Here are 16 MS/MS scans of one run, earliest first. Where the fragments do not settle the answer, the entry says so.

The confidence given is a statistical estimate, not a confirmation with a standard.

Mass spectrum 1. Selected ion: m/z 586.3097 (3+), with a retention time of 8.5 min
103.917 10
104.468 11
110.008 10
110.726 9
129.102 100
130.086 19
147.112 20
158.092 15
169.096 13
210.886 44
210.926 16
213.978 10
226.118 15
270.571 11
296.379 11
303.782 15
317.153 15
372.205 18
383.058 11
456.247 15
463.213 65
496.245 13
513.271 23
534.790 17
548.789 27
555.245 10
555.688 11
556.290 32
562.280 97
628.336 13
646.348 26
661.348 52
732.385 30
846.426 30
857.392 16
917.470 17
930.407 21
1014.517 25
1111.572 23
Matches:
1. KSSGK(cam)TPPANAVVGGSDK [0.60]
2. K(cam)SSGKTPPANAVVGGSDK [0.10]
Labelled peaks (first sequence):
m/z 129.102: y1-H2O
m/z 130.086: y1-NH3
m/z 147.112: y1
m/z 169.096: PA internal
m/z 372.205: b7^2+
m/z 456.247: b9^2+
m/z 463.213: y5
m/z 513.271: b10^2+
m/z 548.789: b11^2+
m/z 556.290: y12^2+
m/z 562.280: y6
m/z 628.336: b6-H2O
m/z 646.348: b6
m/z 661.348: y7
m/z 732.385: y8
m/z 846.426: y9
m/z 917.470: y10
m/z 1014.517: y11
m/z 1111.572: y12

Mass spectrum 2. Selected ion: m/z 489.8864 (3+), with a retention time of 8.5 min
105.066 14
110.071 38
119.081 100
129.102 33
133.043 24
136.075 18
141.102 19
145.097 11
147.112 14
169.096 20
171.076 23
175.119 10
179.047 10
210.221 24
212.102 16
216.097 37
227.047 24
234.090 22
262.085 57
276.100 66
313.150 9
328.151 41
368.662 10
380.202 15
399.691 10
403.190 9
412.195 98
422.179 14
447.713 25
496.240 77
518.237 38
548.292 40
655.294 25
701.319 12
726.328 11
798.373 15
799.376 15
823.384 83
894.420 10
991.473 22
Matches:
1. TC(cam)TNPAPAHGGKPC(cam) [0.99]
Labelled peaks:
m/z 110.071: imm. H
m/z 133.043: imm. C(cam)
m/z 141.102: PA-CO internal
m/z 169.096: PA internal
m/z 179.047: y1
m/z 212.102: NP internal
m/z 216.097: TN internal
m/z 234.090: a2
m/z 262.085: b2
m/z 276.100: y2
m/z 313.150: TNP internal
m/z 328.151: y6^2+
m/z 380.202: HGGK internal
m/z 412.195: y8^2+
m/z 447.713: y9^2+
m/z 496.240: y10^2+
m/z 518.237: y5
m/z 548.292: PAHGGK internal
m/z 655.294: y6
m/z 726.328: y7
m/z 823.384: y8
m/z 894.420: y9
m/z 991.473: y10

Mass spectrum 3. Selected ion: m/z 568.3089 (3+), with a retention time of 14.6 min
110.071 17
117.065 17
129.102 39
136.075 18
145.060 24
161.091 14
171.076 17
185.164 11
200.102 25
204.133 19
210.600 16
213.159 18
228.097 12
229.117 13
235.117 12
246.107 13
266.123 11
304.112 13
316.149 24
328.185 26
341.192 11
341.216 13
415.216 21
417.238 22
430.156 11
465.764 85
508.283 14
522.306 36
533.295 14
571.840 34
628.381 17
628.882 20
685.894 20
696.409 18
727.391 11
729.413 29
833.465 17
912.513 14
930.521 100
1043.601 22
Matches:
1. SGTSDIVLPHK(cam)VAHGK [0.70]
Labelled peaks:
m/z 110.071: imm. H
m/z 117.065: a2
m/z 129.102: y1-H2O
m/z 145.060: b2
m/z 185.164: IV-CO internal
m/z 204.133: y2
m/z 213.159: IV internal
m/z 228.097: b3-H2O
m/z 229.117: DI internal
m/z 235.117: PH internal
m/z 246.107: b3
m/z 266.123: AHG internal
m/z 304.112: TSD internal
m/z 316.149: SDI internal
m/z 328.185: DIV internal
m/z 341.192: y3
m/z 415.216: SDIV internal
m/z 417.238: y7^2+
m/z 430.156: b5-H2O
m/z 465.764: y8^2+
m/z 522.306: y9^2+
m/z 571.840: y10^2+
m/z 628.381: y11^2+
m/z 628.882: y11^2+ isotope
m/z 685.894: y12^2+
m/z 696.409: y6
m/z 727.391: PHK(cam)VAH internal
m/z 729.413: y13^2+
m/z 833.465: y7
m/z 930.521: y8
m/z 1043.601: y9

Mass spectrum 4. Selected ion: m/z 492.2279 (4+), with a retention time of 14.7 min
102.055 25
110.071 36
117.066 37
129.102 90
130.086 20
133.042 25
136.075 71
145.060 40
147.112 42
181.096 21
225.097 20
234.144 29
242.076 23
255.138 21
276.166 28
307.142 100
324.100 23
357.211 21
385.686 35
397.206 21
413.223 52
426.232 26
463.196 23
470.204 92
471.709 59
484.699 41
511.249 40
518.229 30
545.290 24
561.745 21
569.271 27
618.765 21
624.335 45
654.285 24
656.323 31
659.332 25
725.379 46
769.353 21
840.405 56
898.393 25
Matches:
1. KLDSTNANSHEGE(me)VYC(cam)K [0.85]
Labelled peaks:
m/z 102.055: imm. E
m/z 110.071: imm. H
m/z 129.102: y1-H2O
m/z 130.086: y1-NH3
m/z 133.042: imm. C(cam)
m/z 136.075: imm. Y
m/z 147.112: y1
m/z 225.097: SH internal
m/z 307.142: y2
m/z 324.100: YC(cam) internal
m/z 357.211: b3
m/z 426.232: b4-H2O
m/z 470.204: y3
m/z 518.229: y8^2+
m/z 545.290: b5
m/z 561.745: y9^2+
m/z 569.271: y4
m/z 618.765: y10^2+
m/z 654.285: y11^2+
m/z 659.332: b6
m/z 769.353: y6
m/z 898.393: y7

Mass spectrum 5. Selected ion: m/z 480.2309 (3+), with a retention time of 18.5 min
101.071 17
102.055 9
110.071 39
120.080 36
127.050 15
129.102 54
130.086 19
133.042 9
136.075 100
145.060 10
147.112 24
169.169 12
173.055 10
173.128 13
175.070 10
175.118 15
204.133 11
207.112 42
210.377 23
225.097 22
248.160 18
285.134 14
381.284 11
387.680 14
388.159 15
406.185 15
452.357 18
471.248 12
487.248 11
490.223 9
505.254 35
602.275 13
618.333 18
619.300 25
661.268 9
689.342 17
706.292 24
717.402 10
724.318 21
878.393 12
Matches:
1. YSHFGNLNEQTK via the M+1 peak [0.99]
Labelled peaks:
m/z 101.071: imm. Q
m/z 102.055: imm. E
m/z 110.071: imm. H
m/z 120.080: imm. F
m/z 129.102: y1-H2O
m/z 130.086: y1-NH3
m/z 136.075: imm. Y
m/z 147.112: y1
m/z 225.097: SH internal
m/z 248.160: y2
m/z 285.134: HF internal
m/z 388.159: b3
m/z 487.248: y4-H2O
m/z 505.254: y4
m/z 602.275: y5-NH3
m/z 619.300: y5
m/z 706.292: b6

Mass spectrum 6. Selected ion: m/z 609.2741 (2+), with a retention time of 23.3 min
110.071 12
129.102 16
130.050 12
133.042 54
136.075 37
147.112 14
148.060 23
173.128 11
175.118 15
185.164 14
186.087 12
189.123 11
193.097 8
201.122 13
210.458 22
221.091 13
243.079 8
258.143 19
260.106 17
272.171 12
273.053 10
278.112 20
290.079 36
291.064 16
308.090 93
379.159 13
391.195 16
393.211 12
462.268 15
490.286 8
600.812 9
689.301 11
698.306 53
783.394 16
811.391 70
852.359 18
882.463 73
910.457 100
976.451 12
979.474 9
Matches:
1. RPGEEEIVC(cam)E [0.85]
Labelled peaks:
m/z 130.050: y1-H2O
m/z 133.042: imm. C(cam)
m/z 148.060: y1
m/z 260.106: VC(cam) internal
m/z 290.079: y2-H2O
m/z 308.090: y2
m/z 698.306: b6
m/z 783.394: a7
m/z 811.391: b7
m/z 882.463: a8
m/z 910.457: b8

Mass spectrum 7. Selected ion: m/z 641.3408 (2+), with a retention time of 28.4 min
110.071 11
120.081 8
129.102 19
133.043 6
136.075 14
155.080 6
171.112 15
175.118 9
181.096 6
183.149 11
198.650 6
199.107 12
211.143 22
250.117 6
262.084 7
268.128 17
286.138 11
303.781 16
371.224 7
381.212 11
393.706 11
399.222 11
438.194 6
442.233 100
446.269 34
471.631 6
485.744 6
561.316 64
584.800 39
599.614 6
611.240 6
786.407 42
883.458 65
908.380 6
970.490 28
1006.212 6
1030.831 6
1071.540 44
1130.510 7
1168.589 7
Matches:
1. IPTSPPQN(deam)GTIR [0.95]
Labelled peaks:
m/z 171.112: PT-CO internal
m/z 175.118: y1
m/z 181.096: PT-H2O internal
m/z 183.149: a2
m/z 199.107: PT internal
m/z 211.143: b2
m/z 268.128: PTS-H2O internal
m/z 286.138: PTS internal
m/z 371.224: a4
m/z 381.212: b4-H2O
m/z 393.706: y7^2+
m/z 399.222: b4
m/z 438.194: PPQN(deam) internal
m/z 442.233: y8^2+
m/z 446.269: y4
m/z 485.744: y9^2+
m/z 584.800: y11^2+
m/z 786.407: y7
m/z 883.458: y8
m/z 970.490: y9
m/z 1071.540: y10
m/z 1168.589: y11

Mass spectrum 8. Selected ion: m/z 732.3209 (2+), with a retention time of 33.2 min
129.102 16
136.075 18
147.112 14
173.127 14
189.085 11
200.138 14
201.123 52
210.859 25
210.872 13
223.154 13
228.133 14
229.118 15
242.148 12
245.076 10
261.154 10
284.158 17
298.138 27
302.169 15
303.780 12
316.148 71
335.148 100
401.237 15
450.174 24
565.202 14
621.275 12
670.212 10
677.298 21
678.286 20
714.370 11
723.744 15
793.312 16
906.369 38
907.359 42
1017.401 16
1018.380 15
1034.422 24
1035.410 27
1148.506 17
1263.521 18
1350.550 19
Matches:
1. ISDLQNDLDN(deam)C(cam)R [0.99]
Labelled peaks:
m/z 173.127: a2
m/z 201.123: b2
m/z 229.118: DL internal
m/z 242.148: LQ internal
m/z 298.138: b3-H2O
m/z 316.148: b3
m/z 335.148: y2
m/z 450.174: y3
m/z 565.202: y4
m/z 678.286: y5
m/z 793.312: y6
m/z 907.359: y7
m/z 1017.401: y8-H2O
m/z 1018.380: y8-NH3
m/z 1035.410: y8
m/z 1148.506: y9
m/z 1263.521: y10
m/z 1350.550: y11

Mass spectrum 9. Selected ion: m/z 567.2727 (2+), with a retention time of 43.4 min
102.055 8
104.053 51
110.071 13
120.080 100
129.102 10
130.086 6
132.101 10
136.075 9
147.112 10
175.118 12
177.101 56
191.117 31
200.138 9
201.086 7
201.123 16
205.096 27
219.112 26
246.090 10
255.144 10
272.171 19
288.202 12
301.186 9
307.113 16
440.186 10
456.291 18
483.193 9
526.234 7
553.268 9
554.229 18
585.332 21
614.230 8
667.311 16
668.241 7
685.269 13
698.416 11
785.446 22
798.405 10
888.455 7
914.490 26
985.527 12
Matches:
1. GFMNSSGHAIL [0.40]
Labelled peaks:
m/z 104.053: imm. M
m/z 110.071: imm. H
m/z 120.080: imm. F
m/z 132.101: y1
m/z 177.101: a2
m/z 205.096: b2
m/z 798.405: y8

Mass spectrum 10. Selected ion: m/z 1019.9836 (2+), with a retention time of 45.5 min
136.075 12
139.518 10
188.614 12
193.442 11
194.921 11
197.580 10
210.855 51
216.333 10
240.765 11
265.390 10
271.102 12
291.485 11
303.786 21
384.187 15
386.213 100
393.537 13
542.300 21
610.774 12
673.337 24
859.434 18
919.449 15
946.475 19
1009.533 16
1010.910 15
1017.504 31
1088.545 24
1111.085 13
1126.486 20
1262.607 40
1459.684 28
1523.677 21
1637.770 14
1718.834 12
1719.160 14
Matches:
1. GSGSIINM(ox)SSAASSVMGVPNR via the M+1 peak [0.90]
Labelled peaks:
m/z 271.102: b4-H2O
m/z 384.187: b5-H2O
m/z 386.213: y3
m/z 542.300: y5
m/z 673.337: y6
m/z 859.434: y8
m/z 946.475: y9
m/z 1017.504: y10
m/z 1088.545: y11
m/z 1262.607: y13
m/z 1459.684: y15-CH4SO
m/z 1523.677: y15

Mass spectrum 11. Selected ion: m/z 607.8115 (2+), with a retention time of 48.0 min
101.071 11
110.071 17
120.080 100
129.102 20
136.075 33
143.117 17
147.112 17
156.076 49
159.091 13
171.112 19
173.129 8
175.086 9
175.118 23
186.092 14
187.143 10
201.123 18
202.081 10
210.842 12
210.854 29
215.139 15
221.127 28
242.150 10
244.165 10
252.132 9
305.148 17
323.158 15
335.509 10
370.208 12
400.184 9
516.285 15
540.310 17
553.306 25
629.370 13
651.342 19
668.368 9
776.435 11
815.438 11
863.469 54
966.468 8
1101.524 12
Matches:
1. LGNDFQGLTIH [0.99]
Labelled peaks:
m/z 101.071: imm. Q
m/z 110.071: imm. H
m/z 120.080: imm. F
m/z 143.117: a2
m/z 156.076: y1
m/z 171.112: b2
m/z 370.208: y3
m/z 400.184: b4
m/z 540.310: y5
m/z 651.342: y6-NH3
m/z 668.368: y6
m/z 815.438: y7
m/z 1101.524: y10

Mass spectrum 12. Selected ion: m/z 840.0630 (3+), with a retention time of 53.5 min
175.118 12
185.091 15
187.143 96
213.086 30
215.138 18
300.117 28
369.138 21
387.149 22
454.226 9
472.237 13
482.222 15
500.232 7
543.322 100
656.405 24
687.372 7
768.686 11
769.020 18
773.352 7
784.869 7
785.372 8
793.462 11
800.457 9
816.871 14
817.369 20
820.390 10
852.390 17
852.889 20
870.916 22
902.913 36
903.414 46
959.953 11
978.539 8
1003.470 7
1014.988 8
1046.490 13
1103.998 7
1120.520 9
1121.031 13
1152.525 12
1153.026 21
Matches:
1. TIPDSSITASSM(ox)WNANHSP(ox)SRAR [0.15]
2. TIPDSSITASSM(ox)W(ox)NANHSPSRAR [0.10]
3. TIPDSSITASSM(ox)WNANH(ox)SPSRAR [0.05]
Labelled peaks (first sequence):
m/z 175.118: y1
m/z 187.143: a2
m/z 215.138: b2
m/z 300.117: PDS internal
m/z 387.149: PDSS internal
m/z 500.232: PDSSI internal
m/z 768.686: y21^3+
m/z 769.020: y21^3+ isotope
m/z 773.352: y13^2+
m/z 784.869: y14-CH4SO^2+
m/z 785.372: y14-CH4SO^2+ isotope
m/z 816.871: y14^2+
m/z 817.369: y14^2+ isotope
m/z 820.390: y15-CH4SO^2+
m/z 852.390: y15^2+
m/z 852.889: y15^2+ isotope
m/z 870.916: y16-CH4SO^2+
m/z 902.913: y16^2+
m/z 903.414: y16^2+ isotope
m/z 1046.490: y19^2+
m/z 1103.998: y20^2+
m/z 1120.520: y21-CH4SO^2+
m/z 1152.525: y21^2+
m/z 1153.026: y21^2+ isotope

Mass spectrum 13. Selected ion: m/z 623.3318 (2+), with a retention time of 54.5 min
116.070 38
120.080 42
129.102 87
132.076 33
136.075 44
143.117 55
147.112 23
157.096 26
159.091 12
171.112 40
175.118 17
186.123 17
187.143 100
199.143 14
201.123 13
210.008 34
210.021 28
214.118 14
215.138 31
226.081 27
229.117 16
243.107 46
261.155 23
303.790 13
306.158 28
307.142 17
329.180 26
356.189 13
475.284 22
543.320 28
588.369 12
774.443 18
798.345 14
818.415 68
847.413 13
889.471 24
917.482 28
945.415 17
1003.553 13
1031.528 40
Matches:
1. NQLDWITLNK via the M+1 peak [0.99]
Labelled peaks:
m/z 129.102: y1-H2O
m/z 147.112: y1
m/z 159.091: imm. W
m/z 226.081: b2-NH3
m/z 243.107: b2
m/z 261.155: y2
m/z 356.189: b3
m/z 475.284: y4
m/z 588.369: y5
m/z 774.443: y6
m/z 889.471: y7

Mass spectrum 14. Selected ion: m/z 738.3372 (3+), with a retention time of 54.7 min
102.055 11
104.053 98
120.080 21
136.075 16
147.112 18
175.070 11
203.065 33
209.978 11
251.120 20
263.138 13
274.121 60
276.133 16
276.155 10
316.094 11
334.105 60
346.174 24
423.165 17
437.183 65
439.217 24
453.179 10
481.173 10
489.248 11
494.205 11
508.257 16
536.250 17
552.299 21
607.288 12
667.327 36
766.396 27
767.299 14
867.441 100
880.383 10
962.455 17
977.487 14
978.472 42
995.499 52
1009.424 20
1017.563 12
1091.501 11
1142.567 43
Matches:
1. KFESDC(cam)IELENN(deam)VENLMK [0.30]
2. KFESDC(cam)IELEN(deam)NVENLMK [0.30]
3. KFESDC(cam)IELENNVEN(deam)LMK [0.30]
Labelled peaks (first sequence):
m/z 102.055: imm. E
m/z 104.053: imm. M
m/z 120.080: imm. F
m/z 147.112: y1
m/z 767.299: b6
m/z 880.383: b7
m/z 962.455: y8
m/z 1009.424: b8
m/z 1091.501: y9

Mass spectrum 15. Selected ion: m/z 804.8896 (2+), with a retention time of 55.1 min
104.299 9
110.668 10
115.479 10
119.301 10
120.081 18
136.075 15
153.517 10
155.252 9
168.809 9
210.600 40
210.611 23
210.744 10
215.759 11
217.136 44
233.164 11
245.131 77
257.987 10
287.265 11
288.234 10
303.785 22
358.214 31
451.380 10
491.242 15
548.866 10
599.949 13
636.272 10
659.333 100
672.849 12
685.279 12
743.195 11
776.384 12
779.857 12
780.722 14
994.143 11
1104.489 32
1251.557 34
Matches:
1. MLLFGC(cam)EVPASQEK [0.90]
Labelled peaks:
m/z 120.081: imm. F
m/z 217.136: a2
m/z 245.131: b2
m/z 358.214: b3
m/z 491.242: y4
m/z 659.333: y6
m/z 1104.489: y10
m/z 1251.557: y11

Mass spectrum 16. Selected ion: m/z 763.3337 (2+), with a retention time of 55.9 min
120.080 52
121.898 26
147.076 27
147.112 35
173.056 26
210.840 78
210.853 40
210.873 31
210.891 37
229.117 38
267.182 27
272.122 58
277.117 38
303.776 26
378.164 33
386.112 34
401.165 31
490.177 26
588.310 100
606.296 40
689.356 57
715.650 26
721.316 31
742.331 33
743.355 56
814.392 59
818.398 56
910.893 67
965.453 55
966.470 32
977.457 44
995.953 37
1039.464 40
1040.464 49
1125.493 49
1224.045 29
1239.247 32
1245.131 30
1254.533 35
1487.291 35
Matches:
1. N(deam)GVEC(cam)FETPTGWK [0.98]
Labelled peaks:
m/z 120.080: imm. F
m/z 147.112: y1
m/z 173.056: b2
m/z 272.122: b3
m/z 378.164: FET internal
m/z 401.165: b4
m/z 588.310: y5
m/z 689.356: y6
m/z 818.398: y7
m/z 965.453: y8
m/z 1125.493: y9
m/z 1254.533: y10

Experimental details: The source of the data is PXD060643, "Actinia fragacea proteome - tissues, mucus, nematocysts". Sample species: Actinia fragacea. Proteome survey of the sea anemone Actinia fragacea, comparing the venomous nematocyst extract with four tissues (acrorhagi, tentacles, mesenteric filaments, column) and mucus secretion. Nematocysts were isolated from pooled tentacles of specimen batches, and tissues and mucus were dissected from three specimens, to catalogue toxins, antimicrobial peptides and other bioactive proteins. Proteins were cut into peptides with trypsin. Setup: Q Exactive HF, HCD.